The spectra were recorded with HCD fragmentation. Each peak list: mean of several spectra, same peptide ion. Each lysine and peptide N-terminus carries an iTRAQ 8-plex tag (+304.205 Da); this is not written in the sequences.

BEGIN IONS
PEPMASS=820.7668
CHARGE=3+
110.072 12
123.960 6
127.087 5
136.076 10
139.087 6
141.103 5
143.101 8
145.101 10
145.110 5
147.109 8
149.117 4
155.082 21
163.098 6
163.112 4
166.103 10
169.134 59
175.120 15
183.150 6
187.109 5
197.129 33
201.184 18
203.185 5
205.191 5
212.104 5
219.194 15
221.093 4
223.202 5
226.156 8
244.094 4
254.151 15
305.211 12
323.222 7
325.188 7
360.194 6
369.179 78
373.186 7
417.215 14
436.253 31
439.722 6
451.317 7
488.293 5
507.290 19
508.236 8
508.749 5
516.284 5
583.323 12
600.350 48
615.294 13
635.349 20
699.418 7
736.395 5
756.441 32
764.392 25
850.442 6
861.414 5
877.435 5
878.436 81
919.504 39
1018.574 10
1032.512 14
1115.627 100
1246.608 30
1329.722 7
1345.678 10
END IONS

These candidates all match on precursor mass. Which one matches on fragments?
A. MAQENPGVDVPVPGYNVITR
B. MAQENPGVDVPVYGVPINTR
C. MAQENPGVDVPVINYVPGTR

Answer: B
Matched b and y ions stand at 13 for A, 16 for B and 13 for C.

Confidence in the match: 99%
Annotation: [(1115.627, "y10"), (878.436, "b5"), (369.179, "int(PGVD)"), (169.134, "int(VP-CO)"), (600.350, "y5"), (919.504, "y8"), (197.129, "int(VP)"), (756.441, "y7"), (436.253, "b1"), (1246.608, "b9"), (764.392, "b4"), (155.082, "int(PG)"), (635.349, "b3"), (507.290, "b2"), (175.120, "y1"), (254.151, "int(PGV)"), (417.215, "int(PVYG)"), (1032.512, "b7"), (583.323, "y5-NH3"), (305.211, "cleaved tag"), (136.076, "Y immonium"), (1018.574, "y9"), (1345.678, "b10"), (1329.722, "y12"), (325.188, "int(PIN)"), (699.418, "y6"), (373.186, "y3-NH3"), (360.194, "int(PVY)"), (850.442, "a5"), (212.104, "int(NP)"), (516.284, "int(PVYGV)"), (861.414, "b5-NH3"), (736.395, "a4"), (127.087, "int(PG-CO)"), (221.093, "int(YG)"), (244.094, "int(EN)")]